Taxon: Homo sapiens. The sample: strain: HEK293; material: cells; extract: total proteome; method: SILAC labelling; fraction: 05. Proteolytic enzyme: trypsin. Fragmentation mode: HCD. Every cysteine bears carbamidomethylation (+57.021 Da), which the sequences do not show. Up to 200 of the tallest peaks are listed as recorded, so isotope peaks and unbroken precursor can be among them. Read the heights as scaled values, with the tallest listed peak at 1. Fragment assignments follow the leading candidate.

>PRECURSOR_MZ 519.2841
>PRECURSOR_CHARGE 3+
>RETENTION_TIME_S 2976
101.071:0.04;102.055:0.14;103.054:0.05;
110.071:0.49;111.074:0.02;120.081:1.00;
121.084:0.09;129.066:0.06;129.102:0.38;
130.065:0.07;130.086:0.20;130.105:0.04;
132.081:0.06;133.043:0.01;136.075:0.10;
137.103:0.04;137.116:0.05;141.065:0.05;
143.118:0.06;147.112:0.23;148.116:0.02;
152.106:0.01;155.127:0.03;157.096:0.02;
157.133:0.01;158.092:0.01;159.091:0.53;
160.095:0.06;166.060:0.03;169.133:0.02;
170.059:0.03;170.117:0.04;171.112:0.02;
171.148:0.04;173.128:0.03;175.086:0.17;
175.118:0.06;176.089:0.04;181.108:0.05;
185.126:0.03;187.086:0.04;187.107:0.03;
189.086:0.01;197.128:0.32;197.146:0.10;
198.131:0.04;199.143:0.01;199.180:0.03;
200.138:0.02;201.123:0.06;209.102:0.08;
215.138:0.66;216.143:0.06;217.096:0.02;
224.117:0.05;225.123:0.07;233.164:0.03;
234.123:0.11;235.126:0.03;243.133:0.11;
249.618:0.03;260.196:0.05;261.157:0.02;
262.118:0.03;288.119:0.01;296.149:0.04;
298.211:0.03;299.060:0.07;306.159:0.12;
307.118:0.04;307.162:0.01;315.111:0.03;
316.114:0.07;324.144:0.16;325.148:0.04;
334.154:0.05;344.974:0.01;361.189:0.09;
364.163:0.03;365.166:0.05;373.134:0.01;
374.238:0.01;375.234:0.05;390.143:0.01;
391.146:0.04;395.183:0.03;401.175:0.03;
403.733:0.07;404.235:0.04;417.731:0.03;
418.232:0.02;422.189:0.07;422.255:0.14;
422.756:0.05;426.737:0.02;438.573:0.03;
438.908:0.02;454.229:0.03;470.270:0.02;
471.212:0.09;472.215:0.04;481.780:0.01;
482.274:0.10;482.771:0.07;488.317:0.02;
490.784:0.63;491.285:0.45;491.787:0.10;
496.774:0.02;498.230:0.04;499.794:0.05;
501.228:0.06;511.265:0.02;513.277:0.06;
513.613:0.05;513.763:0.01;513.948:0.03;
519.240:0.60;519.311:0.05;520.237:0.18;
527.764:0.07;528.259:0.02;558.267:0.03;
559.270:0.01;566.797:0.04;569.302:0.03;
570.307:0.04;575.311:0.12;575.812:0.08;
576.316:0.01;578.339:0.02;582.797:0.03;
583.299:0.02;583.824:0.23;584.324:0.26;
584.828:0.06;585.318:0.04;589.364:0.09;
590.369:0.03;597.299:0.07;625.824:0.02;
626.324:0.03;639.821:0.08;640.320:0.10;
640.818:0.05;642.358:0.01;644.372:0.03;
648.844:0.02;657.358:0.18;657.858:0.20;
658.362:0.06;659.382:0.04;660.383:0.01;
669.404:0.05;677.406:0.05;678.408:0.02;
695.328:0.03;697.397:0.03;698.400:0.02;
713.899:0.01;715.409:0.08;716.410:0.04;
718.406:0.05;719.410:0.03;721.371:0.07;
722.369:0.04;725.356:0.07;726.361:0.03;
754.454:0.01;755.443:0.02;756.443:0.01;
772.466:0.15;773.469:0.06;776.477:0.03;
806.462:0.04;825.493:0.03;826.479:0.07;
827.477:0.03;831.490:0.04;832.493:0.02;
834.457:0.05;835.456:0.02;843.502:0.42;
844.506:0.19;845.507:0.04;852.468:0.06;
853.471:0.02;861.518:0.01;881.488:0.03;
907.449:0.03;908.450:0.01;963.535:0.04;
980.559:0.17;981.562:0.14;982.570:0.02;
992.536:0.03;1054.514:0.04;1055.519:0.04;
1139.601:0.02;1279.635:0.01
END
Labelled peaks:
147.112	y1 +K
260.196	y2 +L
374.238	y3 +N
659.382	y5 +RE
772.466	y6 +L
843.502	y7 +A
422.255	y7^2+
980.559	y8 +H
490.784	y8^2+
583.824	y9^2+ +W
657.358	y10^2+ +F
438.573	y10^3+
713.899	y11^2+ +L
243.133	b2 +EL
129.102	y1-H2O
130.086	y1-NH3
642.358	y5-NH3
754.454	y6-H2O
755.443	y6-NH3
825.493	y7-H2O
826.479	y7-NH3
963.535	y8-NH3
481.780	y8-H2O^2+
482.274	y8-NH3^2+
575.311	y9-NH3^2+
648.844	y10-NH3^2+
225.123	b2-H2O
558.267	b4-H2O
695.328	b5-H2O
582.797	b9-H2O^2+
639.821	b10-H2O^2+
102.055	a1
215.138	a2
513.277	p-H2O^3+
157.133	AL-CO internal
181.108	HA-CO internal
185.126	AL internal
209.102	HA internal
233.164	LF-CO internal
261.157	LF internal
296.149	WH-CO internal
306.159	FW-CO internal
324.144	WH internal
334.154	FW internal
395.183	WHA internal
470.270	ALRE internal
471.212	FWH internal
110.071	imm(H)
120.081	imm(F)
159.091	imm(W)
111.074	imm(H) isotope
121.084	imm(F) isotope
130.105	y1-H2O isotope
148.116	y1 isotope
160.095	imm(W) isotope
216.143	a2 isotope
307.162	FW-CO internal isotope
325.148	WH internal isotope
422.756	y7^2+ isotope
438.908	y10^3+ isotope
472.215	FWH internal isotope
482.771	y8-NH3^2+ isotope
491.285	y8^2+ isotope
491.787	y8^2+ 2nd isotope
513.613	p-H2O^3+ isotope
513.948	p-H2O^3+ 2nd isotope
559.270	b4-H2O isotope
575.812	y9-NH3^2+ isotope
576.316	y9-NH3^2+ 2nd isotope
583.299	b9-H2O^2+ isotope
584.324	y9^2+ isotope
584.828	y9^2+ 2nd isotope
640.320	b10-H2O^2+ isotope
640.818	b10-H2O^2+ 2nd isotope
657.858	y10^2+ isotope
658.362	y10^2+ 2nd isotope
660.383	y5 isotope
756.443	y6-NH3 isotope
773.469	y6 isotope
827.477	y7-NH3 isotope
844.506	y7 isotope
845.507	y7 2nd isotope
981.562	y8 isotope
982.570	y8 2nd isotope
First choice: ELFWHALRENLK
Conf.: confident
Next best: nothing close
Modifications: none
Monoisotopic mass: 1554.8307 Da
Cleavages seen: 10 of 11
Protein: Deubiquitinating protein VCPIP1 (VCPIP1, Q96JH7)
Protein positions: 232-243
Organism: Homo sapiens
Measured neutral mass: 1554.830 Da
Order taken from the database: R8-E9